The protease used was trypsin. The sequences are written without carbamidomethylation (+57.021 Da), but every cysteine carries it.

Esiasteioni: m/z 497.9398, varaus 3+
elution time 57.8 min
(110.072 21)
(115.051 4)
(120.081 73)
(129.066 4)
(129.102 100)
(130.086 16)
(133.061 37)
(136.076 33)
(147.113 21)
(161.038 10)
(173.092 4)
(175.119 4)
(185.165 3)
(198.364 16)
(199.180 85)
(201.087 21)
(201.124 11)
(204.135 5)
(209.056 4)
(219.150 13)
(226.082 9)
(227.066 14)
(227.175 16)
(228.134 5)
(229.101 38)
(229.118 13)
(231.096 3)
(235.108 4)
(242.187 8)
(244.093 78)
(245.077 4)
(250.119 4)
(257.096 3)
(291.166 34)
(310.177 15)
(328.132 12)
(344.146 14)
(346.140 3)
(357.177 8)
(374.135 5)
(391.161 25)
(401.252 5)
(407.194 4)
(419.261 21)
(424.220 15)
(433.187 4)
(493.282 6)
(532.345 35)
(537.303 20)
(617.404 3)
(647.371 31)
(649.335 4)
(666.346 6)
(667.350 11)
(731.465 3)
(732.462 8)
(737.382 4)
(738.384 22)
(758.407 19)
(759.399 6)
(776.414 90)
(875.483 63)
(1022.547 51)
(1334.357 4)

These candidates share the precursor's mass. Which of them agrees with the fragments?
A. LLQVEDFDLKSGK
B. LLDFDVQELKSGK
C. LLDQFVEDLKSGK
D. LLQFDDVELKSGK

C, LLDQFVEDLKSGK. The number of matched b and y ions is 7 for A, 6 for B, 10 for C and 7 for D.

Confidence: 99%
Fragment annotation:
120.081,immonium F
129.102,y1-H2O
130.086,y1-NH3
147.113,y1
199.180,a2
201.124,int. LD-CO
204.135,y2
227.066,int. ED-H2O
227.175,b2
229.118,int. LD
242.187,int. LK
244.093,int. DQ
245.077,int. ED
291.166,y3
344.146,int. VED
357.177,int. LDQ
391.161,int. DQF
401.252,y4-H2O
419.261,y4
532.345,y5
647.371,y6
758.407,y7-H2O
776.414,y7
875.483,y8
1022.547,y9